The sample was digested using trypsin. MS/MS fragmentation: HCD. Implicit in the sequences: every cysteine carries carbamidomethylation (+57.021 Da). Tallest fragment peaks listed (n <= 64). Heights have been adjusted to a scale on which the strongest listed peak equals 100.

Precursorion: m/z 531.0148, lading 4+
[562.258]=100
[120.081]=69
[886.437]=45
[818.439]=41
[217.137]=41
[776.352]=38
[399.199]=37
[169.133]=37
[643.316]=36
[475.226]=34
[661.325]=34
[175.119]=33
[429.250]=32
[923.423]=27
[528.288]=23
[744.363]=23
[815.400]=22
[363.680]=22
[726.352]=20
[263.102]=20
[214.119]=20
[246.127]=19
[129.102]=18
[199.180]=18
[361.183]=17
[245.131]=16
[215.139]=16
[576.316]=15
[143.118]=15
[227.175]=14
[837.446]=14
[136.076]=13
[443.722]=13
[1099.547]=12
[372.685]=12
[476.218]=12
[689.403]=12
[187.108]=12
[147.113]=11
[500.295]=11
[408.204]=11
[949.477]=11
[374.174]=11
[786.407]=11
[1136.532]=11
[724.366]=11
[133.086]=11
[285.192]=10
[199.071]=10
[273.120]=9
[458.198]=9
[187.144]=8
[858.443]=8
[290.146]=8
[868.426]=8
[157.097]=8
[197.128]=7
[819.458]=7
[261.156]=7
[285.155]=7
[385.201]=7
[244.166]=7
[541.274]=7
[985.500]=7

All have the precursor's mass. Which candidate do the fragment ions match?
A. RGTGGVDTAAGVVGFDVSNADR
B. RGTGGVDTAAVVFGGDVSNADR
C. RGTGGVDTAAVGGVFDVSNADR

Answer: C (RGTGGVDTAAVGGVFDVSNADR).

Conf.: firm
Identified fragments: [(120.08, "imm(F)"), (129.10, "internal GV-CO"), (157.10, "internal GV"), (175.12, "y1+"), (187.11, "internal VS"), (214.12, "internal GGV"), (263.10, "internal FD"), (273.12, "y2-NH3+"), (285.16, "internal AVGG"), (290.15, "y2+"), (361.18, "y3+"), (363.68, "b8-H2O++"), (372.69, "b8++"), (399.20, "b9-H2O++"), (408.20, "b9++"), (443.72, "b10++"), (458.20, "y4-NH3+"), (475.23, "y4+"), (500.30, "a6+"), (528.29, "b6+"), (541.27, "b13-H2O++"), (562.26, "y5+"), (643.32, "b7+"), (661.33, "y6+"), (726.35, "b8-H2O+"), (744.36, "b8+"), (776.35, "y7+"), (815.40, "b9+"), (858.44, "a10+"), (868.43, "b10-H2O+"), (886.44, "b10+"), (923.42, "y8+"), (985.50, "b11+"), (1099.55, "b13+"), (1136.53, "y11+")]